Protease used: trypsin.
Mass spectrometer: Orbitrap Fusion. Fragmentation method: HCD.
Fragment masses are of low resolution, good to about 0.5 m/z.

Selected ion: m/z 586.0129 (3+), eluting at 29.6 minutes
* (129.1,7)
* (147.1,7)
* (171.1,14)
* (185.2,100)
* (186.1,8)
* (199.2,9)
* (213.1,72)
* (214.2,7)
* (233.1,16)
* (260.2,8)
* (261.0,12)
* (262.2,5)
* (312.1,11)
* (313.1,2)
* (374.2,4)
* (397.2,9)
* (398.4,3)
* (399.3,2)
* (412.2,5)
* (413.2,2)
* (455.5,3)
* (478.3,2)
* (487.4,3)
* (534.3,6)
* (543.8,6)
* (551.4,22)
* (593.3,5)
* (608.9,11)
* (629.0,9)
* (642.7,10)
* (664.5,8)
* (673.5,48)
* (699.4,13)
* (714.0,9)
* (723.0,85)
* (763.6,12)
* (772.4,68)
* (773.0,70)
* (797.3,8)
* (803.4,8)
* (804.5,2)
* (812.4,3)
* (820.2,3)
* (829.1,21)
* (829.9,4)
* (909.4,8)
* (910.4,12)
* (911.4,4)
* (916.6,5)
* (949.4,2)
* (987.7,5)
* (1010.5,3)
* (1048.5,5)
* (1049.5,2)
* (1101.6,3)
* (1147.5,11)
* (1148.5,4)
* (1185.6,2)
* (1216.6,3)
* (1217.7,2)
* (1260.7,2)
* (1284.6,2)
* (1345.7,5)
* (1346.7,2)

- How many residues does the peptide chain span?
  15 amino acid residues.

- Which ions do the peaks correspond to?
  129.1: y1-H2O
147.1: y1
185.2: a2
199.2: y3²⁺
213.1: b2
260.2: y2
312.1: b3
397.2: y3
398.4: y3+i
534.3: y4
551.4: y9²⁺
608.9: y10²⁺
664.5: y11-H2O²⁺
673.5: y11²⁺
714.0: y12-H2O²⁺
723.0: y12²⁺
763.6: y13-H2O²⁺
772.4: y13²⁺
803.4: y6
804.5: y6+i
829.1: y14²⁺
916.6: y7
987.7: y8
1048.5: b10-H2O
1101.6: y9
1216.6: y10
1217.7: y10+i
1345.7: y11
1346.7: y11+i

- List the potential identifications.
  VLVVEDNALLRHHLK
Match confidence: confident, 99%
Next best: none found

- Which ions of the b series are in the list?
  b2 and b3.

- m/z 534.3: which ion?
  m/z 534.3: y4, the last 4 residues (HHLK), charge 1+.